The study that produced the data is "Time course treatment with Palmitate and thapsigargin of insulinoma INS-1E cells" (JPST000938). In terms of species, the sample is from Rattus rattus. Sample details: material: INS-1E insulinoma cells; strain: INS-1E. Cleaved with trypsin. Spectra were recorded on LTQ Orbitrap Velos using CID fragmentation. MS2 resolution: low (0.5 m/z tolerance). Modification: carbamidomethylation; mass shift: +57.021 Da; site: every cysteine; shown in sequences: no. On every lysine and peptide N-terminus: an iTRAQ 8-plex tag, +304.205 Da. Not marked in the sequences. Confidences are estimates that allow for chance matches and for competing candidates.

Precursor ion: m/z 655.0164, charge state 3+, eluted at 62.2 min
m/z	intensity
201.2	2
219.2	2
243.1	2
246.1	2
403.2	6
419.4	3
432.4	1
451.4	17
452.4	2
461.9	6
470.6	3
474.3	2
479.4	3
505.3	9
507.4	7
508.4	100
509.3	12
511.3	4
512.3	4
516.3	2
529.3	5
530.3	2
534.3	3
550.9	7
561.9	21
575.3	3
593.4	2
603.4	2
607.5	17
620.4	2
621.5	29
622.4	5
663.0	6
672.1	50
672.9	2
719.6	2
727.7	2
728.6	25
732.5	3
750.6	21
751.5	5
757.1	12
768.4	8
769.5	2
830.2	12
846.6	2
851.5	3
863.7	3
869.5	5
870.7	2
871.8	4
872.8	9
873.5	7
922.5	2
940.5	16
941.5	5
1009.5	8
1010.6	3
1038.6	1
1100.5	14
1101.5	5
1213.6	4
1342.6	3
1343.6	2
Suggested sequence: NDSFTACIELGK
ID confidence: high, 99%
Other candidates: none close
Monoisotopic mass: 1962.0342 Da
Mass error: -3.5 ppm
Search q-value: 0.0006
What each peak is: y2 508.4, y9++ or b9++ 672.1, y3 621.5, b10++ 728.6, y4 750.6, b8++ 607.5, y1 451.4, b6 940.5, b7 1100.5, y2 M+1 509.3, b11++ 757.1, b4 768.4, b7++ 550.9, b6-H2O++ 461.9, b5 869.5, b7 M+1 1101.5, b6 M+1 941.5, y3 M+1 622.4, y4 M+1 751.5, b8 1213.6, b9 1342.6, y5 863.7, b2 534.3, y4-H2O 732.5, b1 419.4, b5-H2O 851.5, y5-NH3 846.6, b5 M+1 870.7, b10-H2O++ 719.6, b6-H2O 922.5, b4 M+1 769.5, y1 M+1 452.4, b9 M+1 1343.6, a3 593.4